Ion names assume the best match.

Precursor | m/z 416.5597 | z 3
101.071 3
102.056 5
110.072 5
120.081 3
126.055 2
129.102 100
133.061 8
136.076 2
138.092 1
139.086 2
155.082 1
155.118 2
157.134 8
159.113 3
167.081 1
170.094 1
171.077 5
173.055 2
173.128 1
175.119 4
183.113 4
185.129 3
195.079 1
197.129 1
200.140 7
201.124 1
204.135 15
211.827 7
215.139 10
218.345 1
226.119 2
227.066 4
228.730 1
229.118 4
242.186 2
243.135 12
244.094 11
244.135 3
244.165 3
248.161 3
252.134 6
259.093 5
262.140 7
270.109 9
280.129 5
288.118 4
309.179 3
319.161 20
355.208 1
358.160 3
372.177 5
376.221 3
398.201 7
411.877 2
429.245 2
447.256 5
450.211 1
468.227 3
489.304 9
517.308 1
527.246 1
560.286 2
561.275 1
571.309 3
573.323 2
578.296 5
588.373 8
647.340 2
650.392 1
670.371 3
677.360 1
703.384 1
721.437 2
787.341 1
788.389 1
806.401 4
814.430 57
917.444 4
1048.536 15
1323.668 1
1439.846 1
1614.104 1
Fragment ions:
Imm-E 102.056
y1-18 129.102
b2-17 183.113
b2 200.140
y2 204.135
y3 319.161
y4-18 429.245
y4 447.256
y8^2 468.227
y5-17 561.275
b5 571.309
y5 578.296
b6 670.371
y6 677.360
y7-18 788.389
y7 806.401
y8-18 917.444
y9 1048.536
Peptide call: AKLEEVMKN[+0.9840]GK
Match confidence: secure, 99%
Monoisotopic mass: 1246.6591 Da
Intensity explained: 42%
Bond coverage: 8 of 10
From protein: Pyrimidine-nucleoside phosphorylase (pdp, P39142)
Protein positions: 294-304
Protein's organism: Bacillus subtilis
Residues whose order the peaks leave open: A1-K2, G10-K11

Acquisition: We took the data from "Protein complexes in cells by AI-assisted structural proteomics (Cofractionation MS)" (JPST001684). The sample analysed here came from Bacillus subtilis subsp. subtilis str. 168. Sample conditions: strain: 168. The proteins had been digested by trypsin. Mass spectrometer: Q Exactive.